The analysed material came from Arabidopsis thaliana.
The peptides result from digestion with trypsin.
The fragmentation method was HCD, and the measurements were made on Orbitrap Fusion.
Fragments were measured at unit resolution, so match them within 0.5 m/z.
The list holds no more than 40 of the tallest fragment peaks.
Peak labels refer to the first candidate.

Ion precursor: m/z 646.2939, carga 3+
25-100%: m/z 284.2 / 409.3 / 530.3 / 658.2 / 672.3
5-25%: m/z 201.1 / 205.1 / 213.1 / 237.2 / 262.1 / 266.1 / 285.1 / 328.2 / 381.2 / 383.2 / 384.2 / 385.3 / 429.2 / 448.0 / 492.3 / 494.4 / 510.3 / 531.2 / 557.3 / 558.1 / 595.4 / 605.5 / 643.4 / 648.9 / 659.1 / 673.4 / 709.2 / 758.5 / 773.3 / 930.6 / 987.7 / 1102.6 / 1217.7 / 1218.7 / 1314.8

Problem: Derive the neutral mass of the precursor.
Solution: A neutral mass of 1935.860 Da follows from (m/z − 1.00728) × 3.

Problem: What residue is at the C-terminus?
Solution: Q (glutamine).

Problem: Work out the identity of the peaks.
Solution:
284.2,y2 +HQ
383.2,y3 +V
530.3,y4 +F
643.4,y5 +L
758.5,y6 +D
930.6,y8 +GD
1102.6,y10 +DG
1217.7,y11 +D
658.2,y12++ +P
205.1,b2 +GF
262.1,b3 +G
409.3,b4 +F
648.9,y12-H2O++
605.5,b6-H2O
595.4,a6
266.1,y2-H2O or y4++
494.4,y9++ or a5
531.2,y4 M+1
1218.7,y11 M+1

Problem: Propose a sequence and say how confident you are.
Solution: GFGFITPDDGGDDLFVHQ
Conf.: confident
Lower-ranked matches: none found